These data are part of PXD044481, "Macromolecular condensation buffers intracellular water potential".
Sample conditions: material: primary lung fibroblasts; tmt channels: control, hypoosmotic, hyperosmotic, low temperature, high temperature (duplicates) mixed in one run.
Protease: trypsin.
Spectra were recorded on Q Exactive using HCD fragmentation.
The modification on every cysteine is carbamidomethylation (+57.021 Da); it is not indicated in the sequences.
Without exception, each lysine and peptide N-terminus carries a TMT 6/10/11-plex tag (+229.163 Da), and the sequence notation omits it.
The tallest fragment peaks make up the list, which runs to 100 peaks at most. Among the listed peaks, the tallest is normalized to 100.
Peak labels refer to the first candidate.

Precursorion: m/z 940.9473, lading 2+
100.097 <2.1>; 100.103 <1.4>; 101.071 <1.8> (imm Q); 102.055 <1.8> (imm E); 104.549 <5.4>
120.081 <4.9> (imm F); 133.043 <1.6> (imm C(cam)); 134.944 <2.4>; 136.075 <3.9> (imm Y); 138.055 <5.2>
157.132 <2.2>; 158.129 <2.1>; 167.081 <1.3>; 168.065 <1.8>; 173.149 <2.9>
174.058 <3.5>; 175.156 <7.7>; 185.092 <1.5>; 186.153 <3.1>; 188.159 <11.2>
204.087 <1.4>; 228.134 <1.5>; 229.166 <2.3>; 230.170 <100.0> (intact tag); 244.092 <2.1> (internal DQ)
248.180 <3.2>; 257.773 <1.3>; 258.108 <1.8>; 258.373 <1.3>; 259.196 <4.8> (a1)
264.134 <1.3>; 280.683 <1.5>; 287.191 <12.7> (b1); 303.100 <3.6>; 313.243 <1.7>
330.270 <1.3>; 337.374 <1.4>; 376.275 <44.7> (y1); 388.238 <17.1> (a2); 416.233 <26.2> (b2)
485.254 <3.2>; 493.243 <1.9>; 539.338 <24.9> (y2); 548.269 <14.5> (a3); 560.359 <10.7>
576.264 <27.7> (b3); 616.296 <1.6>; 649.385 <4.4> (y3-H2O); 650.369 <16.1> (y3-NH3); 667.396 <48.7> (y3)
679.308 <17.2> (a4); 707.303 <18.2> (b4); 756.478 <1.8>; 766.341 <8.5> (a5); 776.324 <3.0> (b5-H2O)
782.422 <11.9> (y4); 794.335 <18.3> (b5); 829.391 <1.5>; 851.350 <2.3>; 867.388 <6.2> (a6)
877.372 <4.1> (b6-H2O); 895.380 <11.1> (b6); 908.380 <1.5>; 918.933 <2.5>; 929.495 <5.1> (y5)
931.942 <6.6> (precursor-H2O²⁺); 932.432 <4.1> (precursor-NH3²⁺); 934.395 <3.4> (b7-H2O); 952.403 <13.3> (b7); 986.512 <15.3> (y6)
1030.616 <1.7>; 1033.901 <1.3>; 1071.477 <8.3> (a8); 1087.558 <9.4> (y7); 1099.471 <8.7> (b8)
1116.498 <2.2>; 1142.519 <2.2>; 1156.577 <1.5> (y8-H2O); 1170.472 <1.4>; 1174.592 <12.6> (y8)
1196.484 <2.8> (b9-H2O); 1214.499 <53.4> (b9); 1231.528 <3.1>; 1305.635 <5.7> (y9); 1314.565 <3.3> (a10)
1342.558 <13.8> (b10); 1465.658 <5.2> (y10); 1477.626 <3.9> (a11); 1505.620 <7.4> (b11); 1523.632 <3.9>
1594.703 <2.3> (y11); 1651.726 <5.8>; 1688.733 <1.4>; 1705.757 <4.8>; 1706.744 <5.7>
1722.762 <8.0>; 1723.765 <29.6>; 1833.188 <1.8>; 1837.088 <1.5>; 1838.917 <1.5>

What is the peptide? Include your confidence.
GECMSTGFDQYK (99%)